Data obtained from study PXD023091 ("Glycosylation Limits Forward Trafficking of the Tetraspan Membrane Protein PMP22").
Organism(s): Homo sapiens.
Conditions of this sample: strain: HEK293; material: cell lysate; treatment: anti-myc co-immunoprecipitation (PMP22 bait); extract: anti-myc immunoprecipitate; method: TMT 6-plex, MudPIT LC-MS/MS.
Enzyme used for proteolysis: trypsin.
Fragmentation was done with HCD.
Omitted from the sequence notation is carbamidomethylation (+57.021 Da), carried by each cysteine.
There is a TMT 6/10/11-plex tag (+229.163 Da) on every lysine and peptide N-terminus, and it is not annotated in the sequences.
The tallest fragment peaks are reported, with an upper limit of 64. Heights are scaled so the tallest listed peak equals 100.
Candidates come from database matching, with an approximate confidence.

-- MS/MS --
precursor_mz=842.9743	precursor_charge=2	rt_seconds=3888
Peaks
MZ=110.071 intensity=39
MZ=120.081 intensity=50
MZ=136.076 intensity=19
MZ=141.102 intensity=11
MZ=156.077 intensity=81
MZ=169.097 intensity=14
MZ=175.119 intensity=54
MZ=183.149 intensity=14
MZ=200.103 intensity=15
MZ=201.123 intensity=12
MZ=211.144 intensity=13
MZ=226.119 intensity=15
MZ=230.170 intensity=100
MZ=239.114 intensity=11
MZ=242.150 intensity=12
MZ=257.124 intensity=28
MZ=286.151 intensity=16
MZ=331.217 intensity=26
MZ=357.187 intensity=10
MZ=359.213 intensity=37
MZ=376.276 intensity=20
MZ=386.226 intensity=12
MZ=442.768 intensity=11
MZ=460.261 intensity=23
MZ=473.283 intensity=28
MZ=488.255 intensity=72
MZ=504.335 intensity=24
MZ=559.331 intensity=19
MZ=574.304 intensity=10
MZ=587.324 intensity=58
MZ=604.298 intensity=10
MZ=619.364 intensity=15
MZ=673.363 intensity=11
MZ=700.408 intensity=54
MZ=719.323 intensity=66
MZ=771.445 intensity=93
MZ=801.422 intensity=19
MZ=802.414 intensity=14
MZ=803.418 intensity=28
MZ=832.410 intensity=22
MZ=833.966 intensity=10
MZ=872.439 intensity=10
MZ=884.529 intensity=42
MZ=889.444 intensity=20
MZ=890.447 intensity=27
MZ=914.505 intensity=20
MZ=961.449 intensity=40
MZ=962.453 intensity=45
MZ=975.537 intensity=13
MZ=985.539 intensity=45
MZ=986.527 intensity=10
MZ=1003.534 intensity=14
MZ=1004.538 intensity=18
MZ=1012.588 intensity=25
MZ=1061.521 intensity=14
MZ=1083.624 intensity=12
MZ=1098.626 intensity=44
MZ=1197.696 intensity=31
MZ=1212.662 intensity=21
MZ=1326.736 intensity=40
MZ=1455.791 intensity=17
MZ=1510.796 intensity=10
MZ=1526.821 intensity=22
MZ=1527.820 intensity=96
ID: EEVLALQAEVAQR - high
Modifications: only the fixed ones | Formula: C70[13C]4H126N19[15N]O24 | Calculated mass: 1683.9358 Da | Share of listed intensity explained: 51% | Bonds covered: 10 of 12 | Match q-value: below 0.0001 | From protein: Adenylyltransferase and sulfurtransferase MOCS3 (MOCS3, O95396) | Protein's organism: Homo sapiens | Neutral mass: 1683.934 Da
Peaks accounted for: 175.119: y1, 473.283: y4, 673.363: y6, 801.422: y7, 914.505: y8, 985.539: y9, 1098.626: y10, 1197.696: y11, 1326.736: y12, 359.213: b1, 488.255: b2, 587.324: b3, 700.408: b4, 771.445: b5, 884.529: b6, 1012.588: b7, 1083.624: b8, 1212.662: b9, 286.151: y2-NH3, 357.187: y3-NH3, 331.217: a1, 460.261: a2, 559.331: a3, 833.966: precursor-H2O(2+), 200.103: int. QA, 242.150: int. LQ, 230.170: cleaved tag